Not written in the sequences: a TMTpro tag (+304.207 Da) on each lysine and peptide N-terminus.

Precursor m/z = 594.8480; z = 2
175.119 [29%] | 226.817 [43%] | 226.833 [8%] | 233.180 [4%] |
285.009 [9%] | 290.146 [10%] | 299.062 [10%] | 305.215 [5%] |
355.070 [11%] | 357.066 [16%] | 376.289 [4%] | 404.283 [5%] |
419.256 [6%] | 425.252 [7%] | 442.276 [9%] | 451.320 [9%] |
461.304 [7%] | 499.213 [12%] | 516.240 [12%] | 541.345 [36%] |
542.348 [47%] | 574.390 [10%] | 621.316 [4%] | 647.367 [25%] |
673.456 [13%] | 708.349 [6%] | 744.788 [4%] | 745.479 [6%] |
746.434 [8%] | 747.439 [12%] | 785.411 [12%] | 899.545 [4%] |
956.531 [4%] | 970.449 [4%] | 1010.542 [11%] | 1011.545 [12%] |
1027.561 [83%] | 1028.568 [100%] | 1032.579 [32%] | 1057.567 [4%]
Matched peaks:
175.119,y1 +R
290.146,y2 +D
516.240,y4 +PE
785.411,y7 +GLV
404.283,b1 +V
461.304,b2 +G
574.390,b3 +L
673.456,b4 +V
899.545,b6 +PE
499.213,y4-NH3
376.289,a1
305.215,cleaved tag
Plausible peptides:
#1 VGLVPEDR (confidence 0.99)
Matched intensity: 19%; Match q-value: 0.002; Protein match: GTPase Der (engA, Q6MLR3); Species: Bdellovibrio bacteriovorus; Neutral mass: 1187.681 Da; Residues whose order the peaks leave open: P5-E6

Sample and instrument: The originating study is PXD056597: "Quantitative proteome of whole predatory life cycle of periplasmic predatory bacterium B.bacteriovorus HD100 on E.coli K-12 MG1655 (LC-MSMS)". Sample species: Bdellovibrio bacteriovorus HD100. The sample: strain: HD100 and K-12 MG1655; material: cell pellet; genotype: wild type; medium: Ca/HEPES buffer. Protease: trypsin. The instrument in this experiment was Orbitrap Fusion Lumos.